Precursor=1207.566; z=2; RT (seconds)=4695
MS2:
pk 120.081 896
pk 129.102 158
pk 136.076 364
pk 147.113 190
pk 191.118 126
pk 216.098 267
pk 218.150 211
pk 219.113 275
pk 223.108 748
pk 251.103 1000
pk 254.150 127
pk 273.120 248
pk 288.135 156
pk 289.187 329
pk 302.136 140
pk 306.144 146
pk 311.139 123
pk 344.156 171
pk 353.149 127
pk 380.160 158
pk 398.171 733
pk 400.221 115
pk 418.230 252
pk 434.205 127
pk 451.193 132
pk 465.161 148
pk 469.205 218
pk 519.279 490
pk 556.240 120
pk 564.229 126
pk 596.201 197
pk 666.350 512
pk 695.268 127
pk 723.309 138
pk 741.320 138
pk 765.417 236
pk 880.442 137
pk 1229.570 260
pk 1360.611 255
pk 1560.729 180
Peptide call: SYFASQGITVMGYEDVFTEAAK (99%)
Share of listed intensity explained: 93%
Cleavages seen: 16 of 21
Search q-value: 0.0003
Protein: Peptidase, M24 family protein (TDE_1482, Q73MM6)
Position in protein: 238-259
Neutral mass: 2413.117 Da
Order taken from the database: S1-Y2, Q6-G7, T9-V10, G12-E14
Fragment assignments:
* 251.10 = b2
* 120.08 = imm. F
* 223.11 = a2
* 398.17 = b3
* 666.35 = y6
* 519.28 = y5
* 136.08 = imm. Y
* 289.19 = y3
* 219.11 = internal FA
* 216.10 = internal SQ
* 1229.57 = y11
* 1360.61 = y12
* 418.23 = y4
* 273.12 = internal SQG
* 765.42 = y7
* 469.21 = b4
* 218.15 = y2
* 147.11 = y1
* 1560.73 = y14
* 344.16 = internal ASQG
* 129.10 = y1-H2O
* 380.16 = b3-H2O
* 288.14 = internal FAS-H2O
* 465.16 = internal GYED
* 306.14 = internal FAS
* 302.14 = internal TEA
* 741.32 = b7
* 723.31 = b7-H2O
* 880.44 = y8
* 451.19 = b4-H2O
* 434.21 = internal FASQ
* 191.12 = internal FA-CO
* 311.14 = internal YF
* 556.24 = b5
* 400.22 = y4-H2O

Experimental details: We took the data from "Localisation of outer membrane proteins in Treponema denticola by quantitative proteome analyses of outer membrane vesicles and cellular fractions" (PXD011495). organism=Treponema denticola ATCC 35405. The peptides come from proteins digested with trypsin. The peptide ions were fragmented by HCD; the mass spectrometer was Q Exactive.